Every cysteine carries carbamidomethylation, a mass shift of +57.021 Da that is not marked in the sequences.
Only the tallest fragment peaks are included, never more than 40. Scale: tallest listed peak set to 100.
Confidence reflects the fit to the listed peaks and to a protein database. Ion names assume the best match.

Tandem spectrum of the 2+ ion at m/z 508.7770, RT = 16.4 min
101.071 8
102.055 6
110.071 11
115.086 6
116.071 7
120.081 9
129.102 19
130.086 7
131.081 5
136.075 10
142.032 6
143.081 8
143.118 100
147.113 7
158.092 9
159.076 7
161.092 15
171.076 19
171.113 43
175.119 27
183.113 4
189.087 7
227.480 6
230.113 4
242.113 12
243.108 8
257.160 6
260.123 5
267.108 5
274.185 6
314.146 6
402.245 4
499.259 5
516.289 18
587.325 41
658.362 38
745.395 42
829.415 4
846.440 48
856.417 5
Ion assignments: immonium Q = 101.071, internal-AA-CO = 115.086, internal-SA-CO = 131.081, internal-AA = 143.081, a2 = 143.118, y1-NH3 = 158.092, internal-SA = 159.076, internal-TS-CO = 161.092, internal-TS-H2O = 171.076, b2 = 171.113, y1 = 175.119, internal-TS = 189.087, internal-SAA = 230.113, internal-TSA-H2O = 242.113, internal-NQ = 243.108, y2-NH3 = 257.160, internal-TSA = 260.123, y2 = 274.185, internal-ANQ = 314.146, y3 = 402.245, y4-NH3 = 499.259, y4 = 516.289, y5 = 587.325, y6 = 658.362, y7 = 745.395, y8-NH3 = 829.415, y8 = 846.440
Possible peptides: {"AVTSAANQVR": "99%"}
PTMs: none; Molecular formula: C41H73N15O15; Theoretical neutral mass: 1015.5411 Da; Share of listed intensity explained: 83%; Cleavages seen: 8 of 9; Observed mass: 1015.539 Da; Peptide ends: one end was not made by the enzyme; Residues the ladder does not order: A1-V2

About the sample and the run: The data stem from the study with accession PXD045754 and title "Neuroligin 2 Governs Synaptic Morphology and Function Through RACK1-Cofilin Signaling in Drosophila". The biological material was derived from Drosophila melanogaster. Recorded for this sample: extract: affinity pull-down. Protein digestion was performed with trypsin. Mass spectrometer: Q Exactive. Fragmentation method: HCD.